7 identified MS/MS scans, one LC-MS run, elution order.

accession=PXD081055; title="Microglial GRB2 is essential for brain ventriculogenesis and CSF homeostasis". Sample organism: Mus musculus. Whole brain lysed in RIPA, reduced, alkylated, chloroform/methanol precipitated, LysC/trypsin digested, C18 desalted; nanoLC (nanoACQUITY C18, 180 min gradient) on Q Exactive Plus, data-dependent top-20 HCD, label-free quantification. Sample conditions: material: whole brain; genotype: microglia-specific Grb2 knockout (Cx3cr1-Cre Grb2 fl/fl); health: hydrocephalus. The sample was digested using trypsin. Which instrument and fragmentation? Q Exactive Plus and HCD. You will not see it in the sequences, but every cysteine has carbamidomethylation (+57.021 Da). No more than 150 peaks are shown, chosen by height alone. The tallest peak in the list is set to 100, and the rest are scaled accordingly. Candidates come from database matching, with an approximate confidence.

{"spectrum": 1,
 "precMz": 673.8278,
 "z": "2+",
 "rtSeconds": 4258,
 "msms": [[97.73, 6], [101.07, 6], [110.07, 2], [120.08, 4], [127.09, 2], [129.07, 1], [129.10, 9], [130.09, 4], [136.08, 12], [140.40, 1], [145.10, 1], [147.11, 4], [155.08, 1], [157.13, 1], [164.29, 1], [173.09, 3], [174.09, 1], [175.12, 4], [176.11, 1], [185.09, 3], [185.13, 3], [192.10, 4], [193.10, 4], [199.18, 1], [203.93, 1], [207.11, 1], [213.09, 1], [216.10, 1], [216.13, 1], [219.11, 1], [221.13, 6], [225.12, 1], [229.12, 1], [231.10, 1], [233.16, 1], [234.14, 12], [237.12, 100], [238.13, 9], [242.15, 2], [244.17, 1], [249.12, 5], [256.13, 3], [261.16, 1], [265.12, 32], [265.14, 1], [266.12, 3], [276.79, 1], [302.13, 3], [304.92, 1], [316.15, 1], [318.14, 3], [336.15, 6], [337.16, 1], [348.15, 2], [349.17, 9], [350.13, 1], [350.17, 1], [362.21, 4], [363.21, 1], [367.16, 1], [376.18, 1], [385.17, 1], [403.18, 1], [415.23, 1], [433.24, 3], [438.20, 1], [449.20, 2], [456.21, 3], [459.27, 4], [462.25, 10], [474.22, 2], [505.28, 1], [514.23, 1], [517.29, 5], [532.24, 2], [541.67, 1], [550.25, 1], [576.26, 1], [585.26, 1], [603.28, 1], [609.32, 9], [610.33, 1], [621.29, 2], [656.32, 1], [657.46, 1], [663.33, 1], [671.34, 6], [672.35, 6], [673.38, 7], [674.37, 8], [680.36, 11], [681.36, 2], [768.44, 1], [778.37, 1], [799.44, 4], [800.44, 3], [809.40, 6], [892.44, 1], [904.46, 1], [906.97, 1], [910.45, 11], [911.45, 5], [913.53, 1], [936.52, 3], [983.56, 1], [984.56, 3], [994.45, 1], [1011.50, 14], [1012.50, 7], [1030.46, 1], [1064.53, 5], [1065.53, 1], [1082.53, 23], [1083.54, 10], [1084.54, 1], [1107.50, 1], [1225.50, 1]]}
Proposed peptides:
* TYATTEAFIDSK, 0.99
PTMs: none; Calculated monoisotopic mass: 1345.6402 Da; Cleavages seen: 10 of 11; Protein's organism: Mus musculus; Measured neutral mass: 1345.641 Da
Fragment annotation: immonium F = 120.08; y1-H2O+ = 129.10; y1-NH3+ = 130.09; immonium Y = 136.08; int(AT-CO) = 145.10; y1+ = 147.11; int(AT-H2O) = 155.08; int(AT) = 173.09; int(TE-H2O) = 213.09; y2-H2O+ = 216.13; int(AF) = 219.11; int(ID) = 229.12; int(TE) = 231.10; int(FI-CO) = 233.16; y2+ = 234.14; a2+ = 237.12; a2+ iso1 = 238.13; int(FI) = 261.16; b2+ = 265.12; b2+ iso1 = 266.12; int(TEA) = 302.13; int(IDS) = 316.15; b3-H2O+ = 318.14; b3+ = 336.15; b3+ iso1 = 337.16; int(EAF) = 348.15; y3+ = 349.17; y3+ iso1 = 350.17; int(FID) = 376.18; int(ATTE) = 403.18; int(TEAF) = 449.20; y4+ = 462.25; y5+ = 609.32; y5+ iso1 = 610.33; y6-NH3+ = 663.33; y6+ = 680.36; y6+ iso1 = 681.36; y7+ = 809.40; y8-H2O+ = 892.44; y8+ = 910.45; y8+ iso1 = 911.45; y9+ = 1011.50; y9+ iso1 = 1012.50; y10-H2O+ = 1064.53; y10-H2O+ iso1 = 1065.53; y10+ = 1082.53; y10+ iso1 = 1083.54; y10+ iso2 = 1084.54

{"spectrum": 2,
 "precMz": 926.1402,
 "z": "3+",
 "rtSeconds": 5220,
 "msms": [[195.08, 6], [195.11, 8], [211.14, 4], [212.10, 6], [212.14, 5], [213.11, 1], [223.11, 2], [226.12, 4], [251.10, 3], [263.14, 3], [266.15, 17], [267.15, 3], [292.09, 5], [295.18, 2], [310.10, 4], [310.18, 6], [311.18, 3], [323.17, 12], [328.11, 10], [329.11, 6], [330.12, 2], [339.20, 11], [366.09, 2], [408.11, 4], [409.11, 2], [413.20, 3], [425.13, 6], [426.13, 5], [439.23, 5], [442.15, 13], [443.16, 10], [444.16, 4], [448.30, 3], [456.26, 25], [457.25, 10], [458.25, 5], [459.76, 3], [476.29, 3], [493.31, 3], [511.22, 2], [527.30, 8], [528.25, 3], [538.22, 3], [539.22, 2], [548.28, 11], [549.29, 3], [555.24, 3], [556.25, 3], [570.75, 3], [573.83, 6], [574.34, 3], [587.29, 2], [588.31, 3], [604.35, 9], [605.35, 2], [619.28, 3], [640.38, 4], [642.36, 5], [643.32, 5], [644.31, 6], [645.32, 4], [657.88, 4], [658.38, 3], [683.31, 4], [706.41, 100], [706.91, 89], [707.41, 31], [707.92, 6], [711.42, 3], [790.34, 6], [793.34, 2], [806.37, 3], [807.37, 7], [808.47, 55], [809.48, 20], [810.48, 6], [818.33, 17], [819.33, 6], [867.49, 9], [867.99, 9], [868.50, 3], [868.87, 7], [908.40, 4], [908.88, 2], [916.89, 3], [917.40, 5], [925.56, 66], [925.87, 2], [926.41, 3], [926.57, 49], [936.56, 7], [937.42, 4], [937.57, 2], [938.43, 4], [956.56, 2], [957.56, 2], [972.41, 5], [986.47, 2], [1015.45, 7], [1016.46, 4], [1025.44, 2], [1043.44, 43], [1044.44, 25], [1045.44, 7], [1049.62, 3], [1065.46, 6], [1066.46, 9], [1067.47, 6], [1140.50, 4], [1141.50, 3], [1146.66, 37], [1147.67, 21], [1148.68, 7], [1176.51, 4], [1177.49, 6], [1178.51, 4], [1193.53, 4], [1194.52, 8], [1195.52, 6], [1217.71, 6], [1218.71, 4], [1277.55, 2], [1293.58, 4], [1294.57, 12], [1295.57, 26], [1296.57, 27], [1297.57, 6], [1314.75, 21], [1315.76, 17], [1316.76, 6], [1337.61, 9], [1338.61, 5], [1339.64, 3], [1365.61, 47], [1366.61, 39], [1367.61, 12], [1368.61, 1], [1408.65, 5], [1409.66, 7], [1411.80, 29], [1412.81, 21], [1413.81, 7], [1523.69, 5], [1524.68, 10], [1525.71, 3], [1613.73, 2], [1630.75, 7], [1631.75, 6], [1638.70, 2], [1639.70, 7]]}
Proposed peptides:
* YSEATEHPGAPPQPPAPLQPALAPPSR, 0.99
PTMs: none; Calculated monoisotopic mass: 2775.3980 Da; Cleavages seen: 16 of 26; Protein's organism: Mus musculus; Measured neutral mass: 2775.399 Da
Fragment annotation: int(PP) = 195.11; int(PL) = 211.14; a2+ = 223.11; int(PQ) = 226.12; b2+ = 251.10; int(APP) = 266.15; int(APP) iso1 = 267.15; int(PPQ) = 323.17; int(PLQ) = 339.20; y4-NH3+ = 439.23; y4+ = 456.26; y9-H2O++ = 459.76; int(PPAPL) = 476.29; y5+ = 527.30; int(PGAPPQ) = 548.28; int(PGAPPQ) iso1 = 549.29; b11++ = 570.75; y11++ = 573.83; y11++ iso1 = 574.34; int(PPAPLQ) = 604.35; int(PPAPLQ) iso1 = 605.35; b12++ = 619.28; y6+ = 640.38; y13++ = 657.88; y13++ iso1 = 658.38; b13++ = 683.31; y14++ = 706.41; y14++ iso1 = 706.91; y14++ iso2 = 707.41; y7+ = 711.42; a7+ = 790.34; b16-NH3++ = 807.37; y8+ = 808.47; y8+ iso1 = 809.48; y8+ iso2 = 810.48; b7+ = 818.33; y17++ = 867.49; y17++ iso1 = 867.99; y17++ iso2 = 868.50; b9+ = 972.41; a10+ = 1015.45; a10+ iso1 = 1016.46; b10-H2O+ = 1025.44; b10+ = 1043.44; b10+ iso1 = 1044.44; b10+ iso2 = 1045.44; y10+ = 1049.62; b11+ = 1140.50; b11+ iso1 = 1141.50; y11+ = 1146.66; y11+ iso1 = 1147.67; y11+ iso2 = 1148.68; y12+ = 1217.71; y12+ iso1 = 1218.71; y13+ = 1314.75; y13+ iso1 = 1315.76; y13+ iso2 = 1316.76; b13+ = 1365.61; b13+ iso1 = 1366.61; b13+ iso2 = 1367.61; b13+ iso3 = 1368.61; y14+ = 1411.80; y14+ iso1 = 1412.81; y14+ iso2 = 1413.81; b16-NH3+ = 1613.73; b16+ = 1630.75; b16+ iso1 = 1631.75

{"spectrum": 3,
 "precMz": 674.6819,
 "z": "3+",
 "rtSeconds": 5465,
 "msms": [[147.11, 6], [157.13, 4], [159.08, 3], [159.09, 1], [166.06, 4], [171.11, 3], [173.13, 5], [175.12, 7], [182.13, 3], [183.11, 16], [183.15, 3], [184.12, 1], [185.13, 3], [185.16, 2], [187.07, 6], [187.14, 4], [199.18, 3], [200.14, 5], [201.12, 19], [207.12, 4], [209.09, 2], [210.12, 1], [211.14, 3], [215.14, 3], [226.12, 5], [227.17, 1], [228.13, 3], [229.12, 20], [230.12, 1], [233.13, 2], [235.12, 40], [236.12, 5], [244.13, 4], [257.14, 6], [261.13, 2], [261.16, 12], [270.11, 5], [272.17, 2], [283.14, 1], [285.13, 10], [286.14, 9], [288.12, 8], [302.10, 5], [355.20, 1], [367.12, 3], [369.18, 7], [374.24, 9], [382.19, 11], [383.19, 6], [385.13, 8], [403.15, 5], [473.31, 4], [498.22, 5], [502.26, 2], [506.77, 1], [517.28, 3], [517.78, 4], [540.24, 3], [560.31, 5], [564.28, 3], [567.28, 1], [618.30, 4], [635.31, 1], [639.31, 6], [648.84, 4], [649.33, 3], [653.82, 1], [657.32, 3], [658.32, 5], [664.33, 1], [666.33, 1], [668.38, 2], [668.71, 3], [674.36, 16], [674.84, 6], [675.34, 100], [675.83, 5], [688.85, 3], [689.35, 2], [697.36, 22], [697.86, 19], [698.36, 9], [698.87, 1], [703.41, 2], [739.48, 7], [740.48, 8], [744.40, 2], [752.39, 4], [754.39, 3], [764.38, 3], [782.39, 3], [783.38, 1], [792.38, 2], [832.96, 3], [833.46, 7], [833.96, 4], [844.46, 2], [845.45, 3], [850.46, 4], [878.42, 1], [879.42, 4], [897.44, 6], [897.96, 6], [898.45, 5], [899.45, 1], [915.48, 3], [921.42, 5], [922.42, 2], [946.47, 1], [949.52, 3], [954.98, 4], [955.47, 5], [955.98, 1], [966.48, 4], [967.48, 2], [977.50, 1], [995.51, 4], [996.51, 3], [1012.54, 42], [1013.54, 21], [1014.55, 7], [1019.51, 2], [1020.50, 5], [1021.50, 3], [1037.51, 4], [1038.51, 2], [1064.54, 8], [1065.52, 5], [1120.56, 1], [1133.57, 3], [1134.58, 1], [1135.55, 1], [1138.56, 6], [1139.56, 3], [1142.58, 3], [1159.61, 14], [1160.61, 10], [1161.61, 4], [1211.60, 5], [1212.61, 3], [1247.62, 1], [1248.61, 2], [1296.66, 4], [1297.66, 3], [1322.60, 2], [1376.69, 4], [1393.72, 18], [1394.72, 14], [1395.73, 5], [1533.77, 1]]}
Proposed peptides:
* LDGETIPHFPANQEVLNK, 0.99
PTMs: none; Calculated monoisotopic mass: 2021.0218 Da; Cleavages seen: 11 of 17; Protein's organism: Mus musculus; Measured neutral mass: 2021.024 Da
Fragment annotation: y1+ = 147.11; a2+ = 201.12; b2+ = 229.12; b2+ iso1 = 230.12; y2-NH3+ = 244.13; y2+ = 261.16; int(GET-H2O) = 270.11; int(PAN) = 283.14; int(GET) = 288.12; int(DGE) = 302.10; y3+ = 374.24; int(PHF) = 382.19; int(PHF) iso1 = 383.19; int(DGET) = 403.15; y4+ = 473.31; b5-H2O+ = 498.22; y9++ = 506.77; int(PANQE) = 540.24; int(PANQEV) = 639.31; y11++ = 648.84; y12-NH3++ = 688.85; y12-NH3++ iso1 = 689.35; y12++ = 697.36; y12++ iso1 = 697.86; y12++ iso2 = 698.36; y12++ iso3 = 698.87; y7+ = 844.46; y8-NH3+ = 898.45; y8-NH3+ iso1 = 899.45; y17-NH3++ = 946.47; y17++ = 954.98; y17++ iso1 = 955.47; y17++ iso2 = 955.98; y9-NH3+ = 995.51; y9-NH3+ iso1 = 996.51; y9+ = 1012.54; y9+ iso1 = 1013.54; y9+ iso2 = 1014.55; y10-NH3+ = 1142.58; y10+ = 1159.61; y10+ iso1 = 1160.61; y10+ iso2 = 1161.61; y11+ = 1296.66; y11+ iso1 = 1297.66; y12-NH3+ = 1376.69; y12+ = 1393.72; y12+ iso1 = 1394.72; y12+ iso2 = 1395.73

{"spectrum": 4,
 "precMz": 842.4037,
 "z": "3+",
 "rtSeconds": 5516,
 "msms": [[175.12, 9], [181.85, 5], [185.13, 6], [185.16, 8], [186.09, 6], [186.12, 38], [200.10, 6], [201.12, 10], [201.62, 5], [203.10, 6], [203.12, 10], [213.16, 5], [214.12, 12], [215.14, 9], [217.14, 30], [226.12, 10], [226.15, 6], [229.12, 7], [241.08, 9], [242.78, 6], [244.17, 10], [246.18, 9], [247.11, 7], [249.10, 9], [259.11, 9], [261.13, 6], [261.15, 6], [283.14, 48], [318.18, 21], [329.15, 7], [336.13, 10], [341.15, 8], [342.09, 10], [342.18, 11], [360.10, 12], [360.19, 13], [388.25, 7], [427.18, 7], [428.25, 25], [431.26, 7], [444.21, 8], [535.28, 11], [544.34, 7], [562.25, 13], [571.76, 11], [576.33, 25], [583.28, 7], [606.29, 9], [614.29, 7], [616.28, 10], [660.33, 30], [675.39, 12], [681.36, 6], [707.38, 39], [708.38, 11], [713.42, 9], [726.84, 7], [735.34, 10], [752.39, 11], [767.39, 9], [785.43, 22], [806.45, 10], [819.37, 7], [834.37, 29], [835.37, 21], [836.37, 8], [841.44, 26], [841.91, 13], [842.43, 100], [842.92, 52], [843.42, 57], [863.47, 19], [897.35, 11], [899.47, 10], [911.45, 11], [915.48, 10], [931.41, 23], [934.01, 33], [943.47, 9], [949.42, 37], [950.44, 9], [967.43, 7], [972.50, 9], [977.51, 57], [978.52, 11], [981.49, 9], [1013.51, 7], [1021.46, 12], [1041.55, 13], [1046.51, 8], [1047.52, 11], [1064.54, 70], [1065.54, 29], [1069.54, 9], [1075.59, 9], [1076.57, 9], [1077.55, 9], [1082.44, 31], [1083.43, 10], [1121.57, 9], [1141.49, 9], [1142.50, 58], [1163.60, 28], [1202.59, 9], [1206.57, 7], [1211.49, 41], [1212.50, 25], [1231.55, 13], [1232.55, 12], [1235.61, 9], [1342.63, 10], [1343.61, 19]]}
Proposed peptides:
* DGKPYVSDSPGQMVSNGVMSTAAVK, 0.99
PTMs: none; Calculated monoisotopic mass: 2524.1938 Da; Cleavages seen: 12 of 24; Protein's organism: Mus musculus; Measured neutral mass: 2524.189 Da
Fragment annotation: y2+ = 246.18; b3-H2O+ = 283.14; int(PYV) = 360.19; y4+ = 388.25; int(PYVSD) = 562.25; y6+ = 576.33; b12++ = 616.28; b6+ = 660.33; y7+ = 707.38; y7+ iso1 = 708.38; y8+ = 806.45; y9+ = 863.47; b9-H2O+ = 931.41; b9+ = 949.42; y10+ = 977.51; y10+ iso1 = 978.52; y11-H2O+ = 1046.51; y11-NH3+ = 1047.52; y11+ = 1064.54; y11+ iso1 = 1065.54; y12+ = 1163.60; b12+ = 1231.55; b12+ iso1 = 1232.55

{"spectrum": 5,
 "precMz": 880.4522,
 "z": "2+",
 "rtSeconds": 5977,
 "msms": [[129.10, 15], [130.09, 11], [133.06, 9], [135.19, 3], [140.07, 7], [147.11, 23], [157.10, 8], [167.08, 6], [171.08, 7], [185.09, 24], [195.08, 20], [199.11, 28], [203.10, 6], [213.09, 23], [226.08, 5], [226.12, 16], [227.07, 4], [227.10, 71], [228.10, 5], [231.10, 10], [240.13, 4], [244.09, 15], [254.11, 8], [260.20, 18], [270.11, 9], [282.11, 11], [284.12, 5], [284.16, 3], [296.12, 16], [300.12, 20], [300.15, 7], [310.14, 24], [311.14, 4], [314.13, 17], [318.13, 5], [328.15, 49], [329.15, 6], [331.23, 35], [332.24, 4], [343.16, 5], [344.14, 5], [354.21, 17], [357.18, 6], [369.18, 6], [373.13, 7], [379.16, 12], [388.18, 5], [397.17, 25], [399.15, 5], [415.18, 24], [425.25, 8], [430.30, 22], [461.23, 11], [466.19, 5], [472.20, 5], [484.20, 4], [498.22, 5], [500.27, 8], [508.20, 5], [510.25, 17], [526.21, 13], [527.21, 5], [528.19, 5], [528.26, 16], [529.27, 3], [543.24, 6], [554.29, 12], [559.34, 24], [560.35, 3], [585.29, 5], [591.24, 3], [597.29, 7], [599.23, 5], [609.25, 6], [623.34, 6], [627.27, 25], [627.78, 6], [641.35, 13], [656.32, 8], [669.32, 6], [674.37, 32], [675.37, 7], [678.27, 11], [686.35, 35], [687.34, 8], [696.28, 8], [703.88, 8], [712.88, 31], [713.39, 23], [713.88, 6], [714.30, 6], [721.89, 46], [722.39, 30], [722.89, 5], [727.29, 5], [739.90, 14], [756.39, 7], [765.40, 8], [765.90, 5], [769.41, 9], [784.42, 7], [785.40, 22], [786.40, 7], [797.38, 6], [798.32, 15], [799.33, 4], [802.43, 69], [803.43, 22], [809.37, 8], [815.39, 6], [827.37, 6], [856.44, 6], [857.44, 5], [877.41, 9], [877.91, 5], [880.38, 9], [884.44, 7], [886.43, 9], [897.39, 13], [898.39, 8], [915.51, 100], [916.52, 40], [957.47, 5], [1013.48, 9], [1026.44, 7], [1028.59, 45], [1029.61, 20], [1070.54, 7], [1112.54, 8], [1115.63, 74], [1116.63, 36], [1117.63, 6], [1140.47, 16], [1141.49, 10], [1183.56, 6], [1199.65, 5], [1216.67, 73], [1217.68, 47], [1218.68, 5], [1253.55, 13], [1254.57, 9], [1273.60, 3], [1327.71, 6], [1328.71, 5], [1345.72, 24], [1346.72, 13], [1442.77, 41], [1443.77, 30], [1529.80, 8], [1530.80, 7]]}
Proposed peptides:
* ETSPETSLIQDEVALK, 0.99
PTMs: none; Calculated monoisotopic mass: 1758.8887 Da; Cleavages seen: 14 of 15; Protein's organism: Mus musculus; Measured neutral mass: 1758.890 Da
Fragment annotation: y1-H2O+ = 129.10; y1-NH3+ = 130.09; y1+ = 147.11; int(SP-CO) = 157.10; int(SP-H2O) = 167.08; int(SP) = 185.09; int(PE-CO) = 199.11; a2+ = 203.10; b2-H2O+ = 213.09; int(PE) = 227.10; int(PE) iso1 = 228.10; b2+ = 231.10; int(QD) = 244.09; y2+ = 260.20; int(SPE-H2O) = 296.12; b3-H2O+ = 300.12; int(EVA) = 300.15; int(PET-H2O) = 310.14; int(PET-H2O) iso1 = 311.14; int(SPE) = 314.13; b3+ = 318.13; int(PET) = 328.15; int(PET) iso1 = 329.15; y3+ = 331.23; y3+ iso1 = 332.24; int(DEV) = 344.14; int(IQD) = 357.18; int(QDE) = 373.13; b4-H2O+ = 397.17; b4+ = 415.18; y4+ = 430.30; int(QDEV) = 472.20; b5-H2O+ = 526.21; b5-H2O+ iso1 = 527.21; int(PETSL) = 528.26; int(PETSL) iso1 = 529.27; y5+ = 559.34; y5+ iso1 = 560.35; int(PETSLI) = 641.35; y6+ = 674.37; y6+ iso1 = 675.37; y13-H2O++ = 712.88; y13-H2O++ iso1 = 713.39; b7-H2O+ = 714.30; y13++ = 721.89; y13++ iso1 = 722.39; y13++ iso2 = 722.89; y14-H2O++ = 756.39; y14++ = 765.40; y14++ iso1 = 765.90; y7-H2O+ = 784.42; y7-NH3+ = 785.40; y7-NH3+ iso1 = 786.40; y7+ = 802.43; y7+ iso1 = 803.43; b8-H2O+ = 827.37; y8+ = 915.51; y8+ iso1 = 916.52; y9+ = 1028.59; y9+ iso1 = 1029.61; y10+ = 1115.63; y10+ iso1 = 1116.63; y10+ iso2 = 1117.63; y11-NH3+ = 1199.65; y11+ = 1216.67; y11+ iso1 = 1217.68; y11+ iso2 = 1218.68; y12-H2O+ = 1327.71; y12-H2O+ iso1 = 1328.71; y12+ = 1345.72; y12+ iso1 = 1346.72; y13+ = 1442.77; y13+ iso1 = 1443.77; y14+ = 1529.80; y14+ iso1 = 1530.80

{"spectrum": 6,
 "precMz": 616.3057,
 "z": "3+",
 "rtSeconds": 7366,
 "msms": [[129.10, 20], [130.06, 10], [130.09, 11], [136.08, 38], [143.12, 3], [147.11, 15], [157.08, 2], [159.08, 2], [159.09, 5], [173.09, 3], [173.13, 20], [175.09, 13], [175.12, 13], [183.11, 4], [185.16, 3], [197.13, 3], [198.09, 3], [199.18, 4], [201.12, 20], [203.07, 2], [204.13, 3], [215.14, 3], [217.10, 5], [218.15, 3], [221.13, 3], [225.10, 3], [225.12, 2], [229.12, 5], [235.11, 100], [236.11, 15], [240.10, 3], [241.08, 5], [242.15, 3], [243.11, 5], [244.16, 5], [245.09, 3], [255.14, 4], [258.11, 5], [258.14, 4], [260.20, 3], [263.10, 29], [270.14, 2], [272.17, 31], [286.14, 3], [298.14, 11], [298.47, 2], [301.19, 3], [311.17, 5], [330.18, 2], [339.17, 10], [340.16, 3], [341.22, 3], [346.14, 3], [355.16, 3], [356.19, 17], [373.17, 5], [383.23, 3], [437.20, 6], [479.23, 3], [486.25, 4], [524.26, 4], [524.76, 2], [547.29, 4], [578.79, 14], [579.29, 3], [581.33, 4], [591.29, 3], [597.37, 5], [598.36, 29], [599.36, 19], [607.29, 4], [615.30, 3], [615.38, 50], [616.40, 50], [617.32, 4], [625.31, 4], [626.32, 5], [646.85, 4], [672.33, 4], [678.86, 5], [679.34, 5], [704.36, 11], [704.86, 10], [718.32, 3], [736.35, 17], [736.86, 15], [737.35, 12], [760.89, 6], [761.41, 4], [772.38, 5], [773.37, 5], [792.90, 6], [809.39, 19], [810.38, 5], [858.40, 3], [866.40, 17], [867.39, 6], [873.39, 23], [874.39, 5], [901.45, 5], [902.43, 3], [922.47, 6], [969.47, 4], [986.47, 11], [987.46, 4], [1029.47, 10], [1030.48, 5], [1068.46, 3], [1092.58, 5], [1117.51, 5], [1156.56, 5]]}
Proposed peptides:
* DFIDSLGLLHEQNM[Oxidation]AK, 0.99
PTMs: oxidation on M14; Calculated monoisotopic mass: 1845.8931 Da; Cleavages seen: 9 of 15; Protein's organism: Mus musculus; Measured neutral mass: 1845.895 Da
Fragment annotation: y1-H2O+ = 129.10; y1-NH3+ = 130.09; y1+ = 147.11; y2-NH3+ = 201.12; y2+ = 218.15; a2+ = 235.11; a2+ iso1 = 236.11; b2-H2O+ = 245.09; int(SLG) = 258.14; b2+ = 263.10; int(DSLG) = 373.17; y7++ = 437.20; y4+ = 479.23; b10-H2O++ = 547.29; y10++ = 578.79; y10++ iso1 = 579.29; y5+ = 607.29; y12-CH4SO++ = 646.85; y6-CH4SO+ = 672.33; y12++ = 678.86; y6-H2O+ = 718.32; y14++ = 792.90; y7-CH4SO+ = 809.39; y7+ = 873.39; y7+ iso1 = 874.39; y8-CH4SO+ = 922.47; y8+ = 986.47; y10-CH4SO+ = 1092.58; y10+ = 1156.56

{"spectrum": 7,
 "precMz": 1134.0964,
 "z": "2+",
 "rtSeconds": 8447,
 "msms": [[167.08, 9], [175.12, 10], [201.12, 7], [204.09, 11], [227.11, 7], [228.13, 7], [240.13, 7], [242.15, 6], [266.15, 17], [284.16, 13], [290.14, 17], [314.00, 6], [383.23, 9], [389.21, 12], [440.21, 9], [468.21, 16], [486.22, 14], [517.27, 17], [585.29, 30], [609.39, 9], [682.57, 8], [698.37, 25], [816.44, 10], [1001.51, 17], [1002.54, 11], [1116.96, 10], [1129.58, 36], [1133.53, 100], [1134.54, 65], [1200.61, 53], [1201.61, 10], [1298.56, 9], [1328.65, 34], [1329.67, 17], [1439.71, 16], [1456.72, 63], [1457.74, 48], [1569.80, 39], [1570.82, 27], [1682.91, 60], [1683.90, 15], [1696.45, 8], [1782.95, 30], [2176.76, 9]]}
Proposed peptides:
* SDPSVVLLQQAQGQWLQVDR, 0.99
PTMs: none; Calculated monoisotopic mass: 2266.1706 Da; Cleavages seen: 13 of 19; Protein's organism: Mus musculus; Measured neutral mass: 2266.178 Da
Fragment annotation: y1+ = 175.12; int(QV) = 228.13; int(LQ) = 242.15; int(PSV-H2O) = 266.15; int(PSV) = 284.16; y2+ = 290.14; int(PSVV) = 383.23; y3+ = 389.21; b5-H2O+ = 468.21; b5+ = 486.22; y4+ = 517.27; b6+ = 585.29; b7+ = 698.37; y6+ = 816.44; y8+ = 1001.51; y9+ = 1129.58; y10+ = 1200.61; y10+ iso1 = 1201.61; y11+ = 1328.65; y12-NH3+ = 1439.71; y12+ = 1456.72; y12+ iso1 = 1457.74; y13+ = 1569.80; y14+ = 1682.91